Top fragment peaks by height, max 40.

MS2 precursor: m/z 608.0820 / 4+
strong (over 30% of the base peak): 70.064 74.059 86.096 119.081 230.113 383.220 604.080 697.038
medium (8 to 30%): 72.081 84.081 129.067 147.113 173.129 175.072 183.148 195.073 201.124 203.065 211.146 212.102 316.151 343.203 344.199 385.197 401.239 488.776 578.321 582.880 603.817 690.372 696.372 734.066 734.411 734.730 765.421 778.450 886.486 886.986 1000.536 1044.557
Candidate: TQLSDLSEPVRVEPLPHADVVK, 90%
Elemental formula: C107H177N29O35 | Mass error: +1.1 ppm | Bonds covered: 8 of 21 | Organism: Haloferax mediterranei | Order not fixed by the main ion series: T1-Q2, D5-L6, S7-E8, P9-L15, P16-D19
Fragment matches:
230.113  b2
86.096  immonium L/I
74.059  y1^2
70.064  immonium P
383.220  y7^2
316.151  int. LSD
201.124  int. LS
765.421  y7
886.986  y16^2 isotope
734.066  y20^3
696.372  y19^3
147.113  y1
778.450  y14^2
1000.536  y18^2
203.065  int. SD
603.817  precursor-17^4
343.203  b3
886.486  y16^2
84.081  immonium K-17
212.102  b2-18
72.081  immonium V
173.129  y3^2
175.072  int. SD-28

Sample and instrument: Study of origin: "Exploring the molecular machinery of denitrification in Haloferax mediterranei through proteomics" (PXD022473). Origin (species): Haloferax mediterranei ATCC 33500. Recorded for this sample: strain: R-4 (ATCC 33500); material: membrane fraction (detergent micelles); genotype: wild type; treatment: anaerobic with 50 mM nitrate (denitrifying); time: 6 days anaerobic incubation; medium: 20% salt water with 0.5% yeast extract; extract: Triton X-100 solubilised membrane proteins; method: reversed-phase peptide LC, positive ESI QTOF, Auto MS/MS. Proteolysis: trypsin. Frag. method: CID.